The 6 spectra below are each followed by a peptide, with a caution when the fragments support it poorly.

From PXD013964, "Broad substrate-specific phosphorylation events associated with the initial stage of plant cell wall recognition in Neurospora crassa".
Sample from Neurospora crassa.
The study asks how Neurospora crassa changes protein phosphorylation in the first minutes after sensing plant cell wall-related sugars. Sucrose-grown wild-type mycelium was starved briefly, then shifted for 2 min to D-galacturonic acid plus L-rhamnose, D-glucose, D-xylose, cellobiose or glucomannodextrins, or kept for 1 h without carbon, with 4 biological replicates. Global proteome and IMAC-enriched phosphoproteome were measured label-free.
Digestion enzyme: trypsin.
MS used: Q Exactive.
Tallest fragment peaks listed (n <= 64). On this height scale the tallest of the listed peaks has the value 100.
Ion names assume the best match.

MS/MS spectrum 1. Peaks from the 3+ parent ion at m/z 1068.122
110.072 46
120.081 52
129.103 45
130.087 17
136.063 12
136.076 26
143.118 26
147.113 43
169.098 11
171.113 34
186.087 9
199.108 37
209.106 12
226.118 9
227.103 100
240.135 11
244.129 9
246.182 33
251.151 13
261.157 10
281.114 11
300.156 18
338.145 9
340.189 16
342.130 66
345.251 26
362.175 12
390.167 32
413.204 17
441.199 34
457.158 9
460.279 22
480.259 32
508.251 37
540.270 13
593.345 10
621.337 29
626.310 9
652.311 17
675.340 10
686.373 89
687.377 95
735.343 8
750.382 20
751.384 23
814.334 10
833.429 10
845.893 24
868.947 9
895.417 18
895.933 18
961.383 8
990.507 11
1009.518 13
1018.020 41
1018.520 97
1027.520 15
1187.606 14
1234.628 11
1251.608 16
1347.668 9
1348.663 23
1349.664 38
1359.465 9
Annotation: 147.11 y1 +K | 261.16 y2 +N | 652.31 y6 | 1251.61 y11 | 626.31 y11++ | 129.10 y1-H2O | 130.09 y1-NH3 | 244.13 y2-NH3 | 735.34 y7-CH4SO | 1187.61 y11-CH4SO | 814.33 b7-H3PO4 | 1359.47 b11-H2O | 120.08 immonium F | 136.08 immonium Y
Likeliest peptide: DEDRTNT[Phospho]FC[Carbamidomethyl]GTPEYLAPELLM[Oxidation]GNGYNK at M+1 [20%] or DEDRTNTFC[Carbamidomethyl]GT[Phospho]PEYLAPELLM[Oxidation]GNGYNK at M+1 [20%] or DEDRT[Phospho]NTFC[Carbamidomethyl]GTPEYLAPELLM[Oxidation]GNGYNK at M+1 [15%] or something unlisted [45%]

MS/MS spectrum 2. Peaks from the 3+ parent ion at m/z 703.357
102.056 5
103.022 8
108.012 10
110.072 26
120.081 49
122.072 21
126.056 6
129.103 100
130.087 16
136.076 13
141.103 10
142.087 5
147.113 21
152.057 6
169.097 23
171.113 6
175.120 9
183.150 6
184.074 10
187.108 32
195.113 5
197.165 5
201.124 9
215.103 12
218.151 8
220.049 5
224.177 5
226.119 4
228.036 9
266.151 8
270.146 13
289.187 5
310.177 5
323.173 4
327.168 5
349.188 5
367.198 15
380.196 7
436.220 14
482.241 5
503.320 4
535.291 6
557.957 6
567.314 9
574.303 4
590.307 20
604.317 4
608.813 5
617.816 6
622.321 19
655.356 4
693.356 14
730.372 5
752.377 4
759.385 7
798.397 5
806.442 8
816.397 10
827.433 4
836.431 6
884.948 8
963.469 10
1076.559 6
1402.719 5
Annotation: nothing assigned
Likeliest peptide: unidentified

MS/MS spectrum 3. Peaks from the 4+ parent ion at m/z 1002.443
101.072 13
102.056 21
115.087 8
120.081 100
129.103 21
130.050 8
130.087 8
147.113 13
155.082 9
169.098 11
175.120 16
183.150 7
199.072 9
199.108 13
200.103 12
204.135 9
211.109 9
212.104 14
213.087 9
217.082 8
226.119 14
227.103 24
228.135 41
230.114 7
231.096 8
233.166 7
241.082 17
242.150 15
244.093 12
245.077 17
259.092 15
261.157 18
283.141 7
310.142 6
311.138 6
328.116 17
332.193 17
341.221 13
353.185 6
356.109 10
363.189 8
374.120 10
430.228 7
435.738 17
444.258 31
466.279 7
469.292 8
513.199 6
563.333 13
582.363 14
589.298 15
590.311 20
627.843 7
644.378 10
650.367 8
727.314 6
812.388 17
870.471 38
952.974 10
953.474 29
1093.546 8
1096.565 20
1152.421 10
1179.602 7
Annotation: 175.12 y1 +R | 444.26 y4 +PTA | 644.38 y6 +SL | 870.47 y8 +PE | 435.74 y8++ | 1096.57 y10 +PE | 228.14 b2 +VQ | 341.22 b3 +I | 582.36 b5 +QL | 590.31 y11-H3PO4++ | 211.11 b2-NH3 | 212.10 internal SAA-H2O | 230.11 internal SAA | 356.11 internal EED-H2O | 374.12 internal EED | 727.31 internal PELEEE | 101.07 immonium Q | 102.06 immonium E
Likeliest peptide: VQIQLPELEEEDEEEEDEEDSAAAT[Phospho]PEPESLPTAR at M+2 [85%] or VQIQLPELEEEDEEEEDEEDS[Phospho]AAATPEPESLPTAR at M+2 [5%]
Elemental formula: C163H255N40O75P
Explained intensity: 34%
Backbone bonds with an ion: 8 of 34

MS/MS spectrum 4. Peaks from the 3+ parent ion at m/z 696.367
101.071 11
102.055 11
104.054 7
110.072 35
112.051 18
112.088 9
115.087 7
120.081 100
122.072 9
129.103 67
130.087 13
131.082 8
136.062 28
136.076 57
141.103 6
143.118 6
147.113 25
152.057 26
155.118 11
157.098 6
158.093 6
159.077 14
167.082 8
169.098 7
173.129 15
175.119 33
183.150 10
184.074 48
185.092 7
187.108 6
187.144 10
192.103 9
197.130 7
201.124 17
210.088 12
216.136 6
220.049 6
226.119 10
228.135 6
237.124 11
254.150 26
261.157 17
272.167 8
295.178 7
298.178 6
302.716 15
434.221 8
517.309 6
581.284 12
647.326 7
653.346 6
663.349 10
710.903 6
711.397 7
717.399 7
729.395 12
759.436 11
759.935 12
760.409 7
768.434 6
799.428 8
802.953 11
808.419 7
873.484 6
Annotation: 175.12 y1 +R | 873.48 y8 | 647.33 y11++ +PRS[Phospho] | 808.42 y14++ +PPK | 159.08 b2 +AS | 158.09 y1-NH3 | 710.90 y13-H3PO4++ | 759.44 y14-H3PO4++ | 799.43 y14-H2O++ | 802.95 y15-H3PO4++ | 254.15 b3-H2O | 131.08 a2 | 101.07 immonium Q | 112.09 immonium R-NH3 | 759.94 y14-H3PO4++ isotope
Likeliest peptide: ASLLSPPKPRS[Phospho]PTTALSQR [80%] or something unlisted [20%]

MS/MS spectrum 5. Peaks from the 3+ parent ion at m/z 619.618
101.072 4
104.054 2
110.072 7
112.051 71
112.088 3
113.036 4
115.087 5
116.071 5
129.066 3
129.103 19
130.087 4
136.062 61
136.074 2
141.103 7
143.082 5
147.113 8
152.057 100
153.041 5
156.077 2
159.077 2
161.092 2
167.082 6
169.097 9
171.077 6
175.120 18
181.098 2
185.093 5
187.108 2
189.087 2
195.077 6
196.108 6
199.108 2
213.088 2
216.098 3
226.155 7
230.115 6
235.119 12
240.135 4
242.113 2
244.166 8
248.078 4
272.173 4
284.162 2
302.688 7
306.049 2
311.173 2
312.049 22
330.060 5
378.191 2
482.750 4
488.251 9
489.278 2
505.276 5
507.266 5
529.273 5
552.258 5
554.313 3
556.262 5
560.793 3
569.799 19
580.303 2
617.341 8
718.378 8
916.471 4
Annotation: 175.12 y1 +R | 489.28 y4 +NIS | 617.34 y6 +GA | 718.38 y7 +T | 488.25 y10++ +DAA | 112.09 immonium R-NH3
Likeliest peptide: KAS[Phospho]APSSNGDAATGANISR at M+2 [20%] or KASAPS[Phospho]SNGDAATGANISR at M+2 [15%] or KASAPSS[Phospho]NGDAATGANISR at M+2 [10%] or KASAPSSNGDAAT[Phospho]GANISR at M+2 [5%] or something unlisted [50%]

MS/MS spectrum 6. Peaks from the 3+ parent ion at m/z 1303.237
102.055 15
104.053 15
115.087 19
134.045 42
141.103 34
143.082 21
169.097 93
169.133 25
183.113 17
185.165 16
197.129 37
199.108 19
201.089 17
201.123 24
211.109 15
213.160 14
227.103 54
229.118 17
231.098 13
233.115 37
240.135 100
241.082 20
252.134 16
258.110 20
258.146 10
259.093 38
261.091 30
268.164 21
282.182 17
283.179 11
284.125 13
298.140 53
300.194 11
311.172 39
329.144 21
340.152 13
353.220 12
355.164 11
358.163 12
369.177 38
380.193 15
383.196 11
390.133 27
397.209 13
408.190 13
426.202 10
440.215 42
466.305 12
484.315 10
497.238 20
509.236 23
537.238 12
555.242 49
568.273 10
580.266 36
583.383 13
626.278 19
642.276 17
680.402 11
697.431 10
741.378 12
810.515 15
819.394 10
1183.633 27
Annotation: 134.05 y1 +D | 233.12 y2 +V | 213.16 b2 +LV | 300.19 b3 +S | 583.38 b6 +LGL | 697.43 b7 +N | 810.52 b8 +L | 1183.63 b11 +DEE | 282.18 b3-H2O | 680.40 b7-NH3 | 185.17 a2 | 102.06 immonium E | 104.05 immonium M
Likeliest peptide: LVSLGLNLDEEPEAAADAPAAAEGTPAAETGDS[Phospho]AMEEVD at M+1 [25%] or LVSLGLNLDEEPEAAADAPAAAEGTPAAET[Phospho]GDSAMEEVD at M+1 [20%] or LVSLGLNLDEEPEAAADAPAAAEGT[Phospho]PAAETGDSAMEEVD at M+1 [15%] or something unlisted [40%]